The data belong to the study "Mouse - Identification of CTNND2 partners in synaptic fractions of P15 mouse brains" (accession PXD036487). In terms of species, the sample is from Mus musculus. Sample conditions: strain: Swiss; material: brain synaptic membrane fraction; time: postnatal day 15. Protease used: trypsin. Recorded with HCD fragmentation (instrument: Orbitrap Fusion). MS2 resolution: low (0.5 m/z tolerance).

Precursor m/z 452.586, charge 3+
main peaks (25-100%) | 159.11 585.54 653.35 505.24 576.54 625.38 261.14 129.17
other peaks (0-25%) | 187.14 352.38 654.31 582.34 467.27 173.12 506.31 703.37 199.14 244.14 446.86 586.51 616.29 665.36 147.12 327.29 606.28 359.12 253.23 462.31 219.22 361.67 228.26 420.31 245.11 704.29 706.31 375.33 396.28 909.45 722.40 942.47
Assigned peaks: 147.12 [y1]; 261.14 [y2]; 505.24 [y4]; 253.23 [y4++]; 606.28 [y5]; 703.37 [y6]; 352.38 [y6++]; 942.47 [y9]; 585.54 [y11++]; 187.14 [b2]; 582.34 [b6]; 653.35 [b7]; 327.29 [b7++]; 129.17 [y1-H2O]; 244.14 [y2-NH3]; 576.54 [y11-H2O++]; 396.28 [b4-H2O]; 159.11 [a2]; 722.40 [a8]; 446.86 [p-H2O+++]; 506.31 [y4 iso1]; 654.31 [b7 iso1]; 704.29 [y6 iso1]
Putative peptide: SVARPAAPTPFNK
Confidence in the match: 99%
Chemical formula: C61H98N18O17 | Monoisotopic mass: 1354.7357 Da | Share of listed intensity explained: 73% | Protein match: Apical junction component 1 homolog (Ajm1, A2AJA9) | Protein positions: 35-47 | Protein's organism: Mus musculus | Observed mass: 1354.736 Da